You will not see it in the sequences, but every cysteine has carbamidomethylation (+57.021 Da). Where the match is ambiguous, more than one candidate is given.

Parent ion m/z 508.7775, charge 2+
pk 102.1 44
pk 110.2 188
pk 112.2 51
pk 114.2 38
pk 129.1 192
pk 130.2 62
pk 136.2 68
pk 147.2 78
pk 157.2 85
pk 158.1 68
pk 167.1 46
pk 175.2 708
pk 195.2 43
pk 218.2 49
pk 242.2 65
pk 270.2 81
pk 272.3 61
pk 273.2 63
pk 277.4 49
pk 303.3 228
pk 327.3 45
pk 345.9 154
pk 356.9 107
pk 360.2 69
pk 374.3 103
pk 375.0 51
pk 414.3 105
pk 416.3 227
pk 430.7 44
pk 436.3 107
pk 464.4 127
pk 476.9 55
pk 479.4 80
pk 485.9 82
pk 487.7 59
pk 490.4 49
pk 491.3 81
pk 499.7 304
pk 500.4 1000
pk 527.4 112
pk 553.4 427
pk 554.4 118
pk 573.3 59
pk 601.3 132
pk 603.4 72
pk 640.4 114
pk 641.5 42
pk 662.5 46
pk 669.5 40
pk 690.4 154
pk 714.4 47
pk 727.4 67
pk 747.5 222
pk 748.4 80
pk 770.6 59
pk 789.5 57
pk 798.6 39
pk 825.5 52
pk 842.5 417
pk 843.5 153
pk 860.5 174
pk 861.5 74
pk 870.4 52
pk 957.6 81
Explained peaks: 175.2: y1 +R, 303.3: y3 +GA, 416.3: y4 +I, 553.4: y5 +H, 277.4: y5^2, 690.4: y6 +H, 345.9: y6^2, 747.5: y7 +G, 374.3: y7^2, 860.5: y8 +L, 157.2: b1 +[Formyl]-Q, 270.2: b2 +L, 327.3: b3 +G, 464.4: b4 +H, 601.3: b5 +H, 714.4: b6 +I, 842.5: b8 +GA, 825.5: b8-17, 129.1: a1, 242.2: a2, 436.3: a4, 573.3: a5, 499.7: prec-18^2, 110.2: immonium H, 554.4: y5 M+1, 748.4: y7 M+1, 861.5: y8 M+1
Best candidate: [Formyl]-QLGHHIGAR (probable)
Modifications: formylation on the N-terminus
Molecular formula: C43H69N17O12
Monoisotopic mass: 1015.5312 Da
Precursor mass error: +9.1 ppm
Bond coverage: 7 of 8
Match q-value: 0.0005
Source protein: Nebulin (NEB, P20929)
Species: Homo sapiens
Precursor neutral mass: 1015.540 Da
Order taken from the database: G7-A8

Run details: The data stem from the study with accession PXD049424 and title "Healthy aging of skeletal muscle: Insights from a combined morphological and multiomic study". The biological material was derived from Homo sapiens. Conditions of this sample: material: skeletal muscle biopsy; clinical group: healthy (no neuromuscular disorder); extract: whole tissue protein lysate, tryptic digest. The peptides come from proteins digested with trypsin. Fragmentation was carried out by HCD, with Orbitrap Fusion Lumos as the instrument. Expect fragment mass errors of up to 0.5 m/z.